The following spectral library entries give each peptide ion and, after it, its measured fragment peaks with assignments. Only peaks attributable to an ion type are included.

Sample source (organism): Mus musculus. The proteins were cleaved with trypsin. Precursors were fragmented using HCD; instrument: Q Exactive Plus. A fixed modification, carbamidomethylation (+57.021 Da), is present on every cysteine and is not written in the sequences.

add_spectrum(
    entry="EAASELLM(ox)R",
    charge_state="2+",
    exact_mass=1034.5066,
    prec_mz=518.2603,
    moz=[84.045,86.097,102.055,173.092,175.119,183.076,201.087,254.112,322.154,341.144,371.239,435.238,484.323,548.323,613.364,677.363,700.396,764.396,771.435,835.432],
    relInt=[0.28,0.90,0.43,0.85,0.55,0.47,0.70,0.29,0.42,0.22,0.47,0.90,0.68,1.00,0.63,0.65,0.74,0.57,0.55,0.38],
    annotation=["imm E-H2O","imm L/I","a1","a2","y1","b2-H2O","b2","b3-H2O","y2","b4-H2O","y3-CH4SO","y3","y4-CH4SO","y4","y5-CH4SO","y5","y6-CH4SO","y6","y7-CH4SO","y7"]
)
Certainty: almost certain, 99%

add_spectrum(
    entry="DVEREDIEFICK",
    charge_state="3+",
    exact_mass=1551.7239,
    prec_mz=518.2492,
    moz=[120.081,129.102,130.086,133.043,147.113,187.107,215.102,307.143,420.227,530.220,567.295,629.287,669.821,678.323,696.337,744.315,857.399,986.439],
    relInt=[1.00,0.54,0.17,0.16,0.28,0.91,0.12,0.70,0.19,0.19,0.27,0.09,0.10,0.09,0.19,0.78,0.14,0.08],
    annotation=["imm F","y1-H2O","y1-NH3","imm C(cam)","y1","a2","b2","y2","y3","int. ERED","y4","b5","y10^2","y5-H2O","y5","b6","b7","b8"]
)
Certainty: almost certain, 99%

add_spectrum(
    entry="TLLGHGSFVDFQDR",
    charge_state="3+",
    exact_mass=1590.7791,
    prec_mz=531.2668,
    moz=[110.071,120.081,167.093,175.119,187.144,195.088,215.139,235.108,308.172,401.175,418.204,522.303,565.272,604.278,648.340,663.275,666.361,680.300,779.369,795.414,926.437,1013.463,1070.490],
    relInt=[0.41,0.42,0.06,0.45,1.00,0.18,0.20,0.07,0.12,0.06,0.15,0.05,0.46,0.09,0.06,0.05,0.08,0.59,0.12,0.15,0.07,0.08,0.29],
    annotation=["imm H","imm F","int. GH-CO","y1","a2","int. GH","b2","int. SF","int. LGH","y3-NH3","y3","b5","y4","y10^2","b7-H2O","y5-NH3","b7","y5","y6","b8-H2O","y7","y8","y9"]
)
Certainty: almost certain, 99%

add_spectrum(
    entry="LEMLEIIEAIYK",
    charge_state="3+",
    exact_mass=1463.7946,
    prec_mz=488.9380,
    moz=[102.055,104.053,129.102,130.086,136.075,147.112,201.086,215.138,217.136,243.133,245.132,310.176,314.169,356.217,374.173,423.256,427.255,487.256,494.298,605.329,616.298,623.336,729.374,736.416,849.507],
    relInt=[0.31,0.22,0.31,0.20,0.36,0.46,0.13,0.36,0.22,1.00,0.22,0.74,0.42,0.13,0.72,0.22,0.08,0.13,0.37,0.21,0.28,0.74,0.11,0.32,0.10],
    annotation=["imm E","imm M","y1-H2O","y1-NH3","imm Y","y1","int. EA","a2","int. ML-CO","b2","int. ML","y2","int. IEA","int. LEI","b3","y3","int. IIEA","b4","y4","y5-H2O","b5","y5","b6","y6","y7"]
)
Certainty: almost certain, 99%

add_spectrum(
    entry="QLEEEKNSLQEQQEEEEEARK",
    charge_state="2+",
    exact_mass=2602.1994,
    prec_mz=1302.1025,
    moz=[242.151,259.091,374.251,482.222,483.208,503.297,611.266,629.280,632.338,761.375,854.393,890.420,958.439,1019.464,1053.503,1071.530,1147.523,1238.077,1258.571,1275.583,1293.607,1328.628,1404.624,1532.691,1645.764,1732.786,1846.836,1974.921],
    relInt=[0.04,0.13,0.24,0.04,0.05,0.13,0.05,0.05,0.18,0.15,0.15,0.14,0.05,0.15,0.04,0.06,0.17,0.05,0.05,0.17,1.00,0.07,0.35,0.25,0.20,0.34,0.35,0.05],
    annotation=["b2","int. EE","y3","b4-H2O","b4-NH3","y4","b5-H2O","b5","y5","y6","b7-NH3","y7","b8","y8","b9-H2O","b9","y9","y20^2","y10-NH3","y10","p-NH3^2","b11","y11","y12","y13","y14","y15","y16"]
)
Certainty: almost certain, 99%

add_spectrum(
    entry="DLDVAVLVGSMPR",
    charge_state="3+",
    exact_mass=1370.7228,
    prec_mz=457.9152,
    moz=[104.053,143.117,171.112,175.119,185.165,187.108,201.123,213.159,215.102,229.118,255.145,272.172,284.196,286.139,344.145,385.207,399.223,403.212,443.213,490.241,496.241,514.250,529.251,547.265,613.316,646.334,759.417,858.488],
    relInt=[0.03,0.05,0.06,0.17,0.12,0.13,0.52,0.05,0.14,0.12,0.20,0.14,0.04,0.24,0.19,0.10,0.06,0.03,0.11,0.14,0.03,0.24,0.07,1.00,0.14,0.37,0.14,0.03],
    annotation=["imm M","int. VA-CO","int. VA","y1","int. VL-CO","int. DV-CO","a2","int. VL","int. DV","b2","y2-NH3","y2","int. AVL","int. DVA","b3","int. DVAV","int. LDVA","y3","b4","y4","b5-H2O","b5","y5-H2O","y5","b6","y6","y7","y8"]
)
Certainty: almost certain, 99%